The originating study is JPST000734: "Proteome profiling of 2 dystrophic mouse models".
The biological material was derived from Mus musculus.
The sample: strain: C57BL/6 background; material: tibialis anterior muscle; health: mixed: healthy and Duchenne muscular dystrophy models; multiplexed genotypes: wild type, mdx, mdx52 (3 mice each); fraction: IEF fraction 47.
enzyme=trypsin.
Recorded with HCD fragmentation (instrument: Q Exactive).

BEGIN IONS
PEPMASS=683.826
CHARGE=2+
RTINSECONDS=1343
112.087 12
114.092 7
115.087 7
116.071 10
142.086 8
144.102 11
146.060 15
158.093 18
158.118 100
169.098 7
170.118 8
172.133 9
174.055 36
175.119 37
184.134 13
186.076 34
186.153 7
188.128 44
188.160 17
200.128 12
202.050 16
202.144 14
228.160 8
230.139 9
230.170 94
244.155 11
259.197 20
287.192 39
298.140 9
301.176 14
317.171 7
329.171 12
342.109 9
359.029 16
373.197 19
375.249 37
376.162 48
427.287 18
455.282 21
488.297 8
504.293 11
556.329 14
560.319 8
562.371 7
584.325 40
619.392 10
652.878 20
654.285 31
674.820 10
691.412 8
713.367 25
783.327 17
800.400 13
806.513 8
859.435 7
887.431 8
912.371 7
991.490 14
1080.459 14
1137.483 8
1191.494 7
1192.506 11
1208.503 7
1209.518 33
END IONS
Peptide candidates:
1. [+229.1629]-GPAEESSSW[+31.9898]R (prob. 0.90)
PTMs: a TMT 6/10/11-plex tag on the N-terminus and dioxidation on W9 | Precursor neutral mass: 1365.637 Da
Peak labels: R-NH3 immonium = 112.087, y1-NH3 = 158.093, y1 = 175.119, cleaved tag = 230.170, a1 = 259.197, b1 = 287.192, int PAE = 298.140, y2-NH3 = 376.162, a3 = 427.287, b3 = 455.282, a4 = 556.329, b4 = 584.325, y5 = 654.285, p-H2O 2+ = 674.820, b5 = 713.367, y6 = 783.327, b6 = 800.400, a7 = 859.435, b7 = 887.431, y7 = 912.371, y9 = 1080.459